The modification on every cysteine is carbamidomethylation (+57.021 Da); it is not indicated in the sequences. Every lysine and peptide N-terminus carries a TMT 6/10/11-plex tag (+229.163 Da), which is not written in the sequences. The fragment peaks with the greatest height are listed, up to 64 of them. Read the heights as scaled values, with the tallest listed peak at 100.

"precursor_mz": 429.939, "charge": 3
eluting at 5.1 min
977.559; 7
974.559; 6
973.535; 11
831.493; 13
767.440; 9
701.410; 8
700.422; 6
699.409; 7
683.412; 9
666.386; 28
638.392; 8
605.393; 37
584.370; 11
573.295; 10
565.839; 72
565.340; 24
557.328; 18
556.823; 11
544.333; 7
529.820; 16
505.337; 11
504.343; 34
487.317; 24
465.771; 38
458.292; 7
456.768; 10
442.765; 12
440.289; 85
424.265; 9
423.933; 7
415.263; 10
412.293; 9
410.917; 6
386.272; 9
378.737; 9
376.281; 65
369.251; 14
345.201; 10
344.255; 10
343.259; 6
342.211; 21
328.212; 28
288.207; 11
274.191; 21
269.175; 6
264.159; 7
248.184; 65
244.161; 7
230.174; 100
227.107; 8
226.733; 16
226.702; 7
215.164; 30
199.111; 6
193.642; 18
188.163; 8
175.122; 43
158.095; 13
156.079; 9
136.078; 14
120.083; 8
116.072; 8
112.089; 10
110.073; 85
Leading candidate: RAPETQK
How sure: high
PTMs: only the fixed ones | Elemental formula: C50[13C]8H100N14[15N]2O16 | Share of listed intensity explained: 41% | Bonds covered: 5 of 6 | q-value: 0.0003 | Residues whose order the peaks leave open: P3-E4
Fragment annotation: 230.174 whole tag, 440.289 b2-17, 376.281 y1, 605.393 y3, 504.343 y2, 666.386 b4-17, 487.317 y2-17, 342.211 b4^2, 193.642 b1^2, 831.493 y5, 442.765 y6-18^2, 456.768 b6^2, 112.089 R-17 immonium, 424.265 precursor-17^3, 683.412 b4, 386.272 b1, 767.440 b5-17, 423.933 precursor-18^3, 244.161 y2-17^2, 269.175 b3-17^2

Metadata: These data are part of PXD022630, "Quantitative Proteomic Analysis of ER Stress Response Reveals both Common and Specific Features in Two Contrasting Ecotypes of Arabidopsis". Derived from Arabidopsis thaliana. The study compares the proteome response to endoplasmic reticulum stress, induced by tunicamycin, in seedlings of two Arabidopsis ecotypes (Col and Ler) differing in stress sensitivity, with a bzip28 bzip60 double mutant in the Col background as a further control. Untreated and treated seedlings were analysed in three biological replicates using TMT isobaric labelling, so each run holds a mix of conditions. Sample conditions: material: whole seedlings. Digestion: trypsin. For these measurements the instrument was Q Exactive and fragmentation was done by HCD.